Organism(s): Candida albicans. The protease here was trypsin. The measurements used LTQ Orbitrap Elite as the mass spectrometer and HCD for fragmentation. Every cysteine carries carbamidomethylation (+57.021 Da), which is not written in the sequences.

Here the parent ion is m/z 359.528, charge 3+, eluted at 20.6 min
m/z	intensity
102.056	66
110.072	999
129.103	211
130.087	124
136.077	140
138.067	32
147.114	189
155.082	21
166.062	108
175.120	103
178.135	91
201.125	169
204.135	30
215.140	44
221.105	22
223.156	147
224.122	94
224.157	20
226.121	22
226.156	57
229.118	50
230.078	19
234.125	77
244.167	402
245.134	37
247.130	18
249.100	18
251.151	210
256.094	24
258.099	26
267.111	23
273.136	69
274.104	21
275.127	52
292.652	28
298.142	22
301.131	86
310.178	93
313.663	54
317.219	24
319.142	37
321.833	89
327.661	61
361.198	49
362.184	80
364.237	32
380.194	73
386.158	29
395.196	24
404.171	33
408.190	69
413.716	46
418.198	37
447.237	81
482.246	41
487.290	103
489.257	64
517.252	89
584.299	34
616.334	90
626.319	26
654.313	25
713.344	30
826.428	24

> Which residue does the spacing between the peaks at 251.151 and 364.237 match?
The gap is 113.086, which matches leucine or isoleucine (L/I), residue mass 113.084.

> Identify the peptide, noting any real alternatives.
LHLEHHYK
Estimated probability: 99%

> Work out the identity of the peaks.
immonium E: 102.056
immonium H: 110.072
y1-18: 129.103
y1-17: 130.087
immonium Y: 136.077
y1: 147.114
a2: 223.156
y3^2: 224.122
internal HH-28: 247.130
internal EH-18: 249.100
b2: 251.151
internal EH: 267.111
internal HY-28: 273.136
internal HH: 275.127
y4^2: 292.652
internal HY: 301.131
y2: 310.178
y7^3: 321.833
internal HLE-18: 362.184
b3: 364.237
internal HLE: 380.194
internal EHH-18: 386.158
internal EHH: 404.171
y6^2: 413.716
y3: 447.237
y7^2: 482.246
internal HLEH: 517.252
y4: 584.299
y5: 713.344
y6: 826.428